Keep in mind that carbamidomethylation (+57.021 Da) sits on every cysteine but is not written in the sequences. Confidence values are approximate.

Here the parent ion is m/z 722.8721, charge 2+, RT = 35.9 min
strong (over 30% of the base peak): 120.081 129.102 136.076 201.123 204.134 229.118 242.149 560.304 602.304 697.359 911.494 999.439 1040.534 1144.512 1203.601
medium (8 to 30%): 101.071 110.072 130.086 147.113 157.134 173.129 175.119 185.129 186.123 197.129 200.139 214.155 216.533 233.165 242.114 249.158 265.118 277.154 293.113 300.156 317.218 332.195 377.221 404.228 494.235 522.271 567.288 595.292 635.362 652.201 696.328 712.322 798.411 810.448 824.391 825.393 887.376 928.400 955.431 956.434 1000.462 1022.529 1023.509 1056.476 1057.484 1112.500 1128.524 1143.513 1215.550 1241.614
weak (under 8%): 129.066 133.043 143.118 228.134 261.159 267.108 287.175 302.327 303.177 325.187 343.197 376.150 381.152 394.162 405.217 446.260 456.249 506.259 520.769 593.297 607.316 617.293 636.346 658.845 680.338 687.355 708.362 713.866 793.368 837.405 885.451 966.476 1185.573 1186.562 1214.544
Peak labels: 147.113 y1, 204.134 y2, 317.218 y3, 446.260 y4, 560.304 y5, 697.359 y6, 810.448 y7, 911.494 y8, 456.249 y8++, 1040.534 y9, 520.769 y9++, 1203.601 y10, 602.304 y10++, 658.845 y11++, 687.355 y12++, 129.066 b2, 242.149 b3, 405.217 b4, 885.451 b8, 1128.524 b10, 1241.614 b11, 129.102 y1-H2O, 130.086 y1-NH3, 186.123 y2-H2O, 680.338 y6-NH3, 1022.529 y9-H2O, 1023.509 y9-NH3, 1186.562 y10-NH3, 593.297 y10-H2O++, 617.293 b6-H2O, 101.071 a2, 214.155 a3, 377.221 a4, 713.866 precursor-H2O++, 249.158 internal-IY-CO, 265.118 internal-YE-CO, 277.154 internal-IY, 293.113 internal-YE, 300.156 internal-ELG, 376.150 internal-YET-H2O, 381.152 internal-HNE, 394.162 internal-YET, 494.235 internal-LHNE, 110.072 immonium H, 136.076 immonium Y
Interpretation: AGIYETLHNELGK (prob. 0.70) / AGIYETLHNEIGK (prob. 0.30)
Observed mass: 1443.730 Da

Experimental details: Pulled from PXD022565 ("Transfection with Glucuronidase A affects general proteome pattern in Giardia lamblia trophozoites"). This one is from Giardia duodenalis assemblage B. Conditions of this sample: strain: WBC6; material: trophozoites; genotype: wild type (untransfected); medium: modified TYI-S-33. Protein cleavage by trypsin. The instrument was Q Exactive HF, and the fragmentation method was HCD.